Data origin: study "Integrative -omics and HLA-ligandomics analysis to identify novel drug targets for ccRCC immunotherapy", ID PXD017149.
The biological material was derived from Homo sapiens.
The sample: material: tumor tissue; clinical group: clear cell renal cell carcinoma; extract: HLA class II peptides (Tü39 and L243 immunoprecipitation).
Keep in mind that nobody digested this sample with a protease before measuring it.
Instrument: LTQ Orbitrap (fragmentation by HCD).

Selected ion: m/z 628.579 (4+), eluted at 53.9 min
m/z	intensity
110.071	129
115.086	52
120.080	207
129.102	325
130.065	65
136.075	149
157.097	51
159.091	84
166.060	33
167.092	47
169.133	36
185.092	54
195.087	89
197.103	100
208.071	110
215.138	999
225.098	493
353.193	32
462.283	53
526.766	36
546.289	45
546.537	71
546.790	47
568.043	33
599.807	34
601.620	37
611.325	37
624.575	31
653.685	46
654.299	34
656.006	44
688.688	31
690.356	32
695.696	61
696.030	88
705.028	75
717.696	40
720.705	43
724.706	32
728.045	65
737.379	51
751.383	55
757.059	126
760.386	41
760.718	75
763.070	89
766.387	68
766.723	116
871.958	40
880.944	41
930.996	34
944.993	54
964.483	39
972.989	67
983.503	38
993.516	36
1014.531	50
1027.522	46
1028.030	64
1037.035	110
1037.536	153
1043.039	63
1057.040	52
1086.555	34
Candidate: SHKWDRELISERWKNFPSPV (90%)
Chemical formula: C115H171N33O31
Intensity explained: 51%
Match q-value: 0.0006
From protein: Hemopexin (HPX, P02790)
Location: 78-97
Taxon: Homo sapiens
Neutral mass: 2510.287 Da
Residues whose order the peaks leave open: S1-H2, W4-D5, R6-L8, I9-N15, P19-V20
Matched peaks: 215.138 [y2] | 225.098 [b2] | 120.080 [Imm-F] | 110.071 [Imm-H] | 766.723 [b18+++ M+1] | 197.103 [a2] | 763.070 [y18+++] | 159.091 [Imm-W] | 705.028 [b16+++] | 766.387 [b18+++] | 185.092 [int. PS] | 1057.040 [b16++] | 157.097 [int. PS-CO] | 737.379 [b17+++] | 546.289 [y5] | 656.006 [b15+++] | 760.386 [b12-H2O++] | 983.503 [b15++] | 526.766 [b8++] | 654.299 [b5] | 353.193 [b3]